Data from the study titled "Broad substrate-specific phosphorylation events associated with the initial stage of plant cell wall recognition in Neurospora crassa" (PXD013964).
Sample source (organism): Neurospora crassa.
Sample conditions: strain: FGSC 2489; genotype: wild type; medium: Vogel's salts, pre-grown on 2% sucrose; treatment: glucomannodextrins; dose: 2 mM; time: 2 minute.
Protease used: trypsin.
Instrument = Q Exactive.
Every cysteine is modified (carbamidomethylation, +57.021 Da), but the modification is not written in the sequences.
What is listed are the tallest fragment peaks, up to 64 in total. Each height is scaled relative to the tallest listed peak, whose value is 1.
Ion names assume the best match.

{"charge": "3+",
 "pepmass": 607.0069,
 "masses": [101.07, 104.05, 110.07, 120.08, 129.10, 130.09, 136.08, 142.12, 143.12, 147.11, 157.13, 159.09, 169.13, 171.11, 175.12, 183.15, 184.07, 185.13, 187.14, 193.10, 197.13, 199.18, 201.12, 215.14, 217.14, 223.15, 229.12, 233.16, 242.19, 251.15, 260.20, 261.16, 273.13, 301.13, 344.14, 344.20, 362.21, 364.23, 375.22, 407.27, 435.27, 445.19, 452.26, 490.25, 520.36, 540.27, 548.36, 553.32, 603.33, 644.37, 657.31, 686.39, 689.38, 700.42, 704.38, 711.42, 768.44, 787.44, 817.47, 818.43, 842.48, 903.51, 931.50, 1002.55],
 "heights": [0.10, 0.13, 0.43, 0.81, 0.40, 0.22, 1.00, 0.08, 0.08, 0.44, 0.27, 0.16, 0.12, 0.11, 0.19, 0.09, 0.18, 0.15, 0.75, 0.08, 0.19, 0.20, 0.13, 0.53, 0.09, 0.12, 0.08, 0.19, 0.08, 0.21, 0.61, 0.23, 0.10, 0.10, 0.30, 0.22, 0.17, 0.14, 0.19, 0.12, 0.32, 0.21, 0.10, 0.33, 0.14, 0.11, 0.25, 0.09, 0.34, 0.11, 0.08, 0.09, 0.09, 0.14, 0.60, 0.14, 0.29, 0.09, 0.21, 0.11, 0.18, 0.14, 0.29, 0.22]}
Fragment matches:
| m/z | ion |
|---|---|
| 147.11 | y1 |
| 260.20 | y2 |
| 375.22 | y3 |
| 490.25 | y4 |
| 603.33 | y5 |
| 704.38 | y6 |
| 817.47 | y7 |
| 185.13 | b2 |
| 435.27 | b4 |
| 548.36 | b5 |
| 711.42 | b6 |
| 768.44 | b7 |
| 931.50 | b8 |
| 1002.55 | b9 |
| 129.10 | y1-H2O |
| 130.09 | y1-NH3 |
| 242.19 | y2-H2O |
| 157.13 | a2 |
| 407.27 | a4 |
| 520.36 | a5 |
| 903.51 | a8 |
| 187.14 | internal LT-CO |
| 197.13 | internal LT-H2O |
| 201.12 | internal ID-CO |
| 215.14 | internal LT |
| 223.15 | internal LH-CO |
| 229.12 | internal ID |
| 251.15 | internal LH |
| 344.14 | internal IDD |
| 364.23 | internal LLH |
| 445.19 | internal TIDD |
| 110.07 | imm. H |
| 136.08 | imm. Y |
What it could be:
* ALLHLYGYALTIDDLK [99%]
Modifications: none | Protein's organism: Neurospora crassa | Precursor neutral mass: 1817.999 Da | Specificity: one end was not made by the enzyme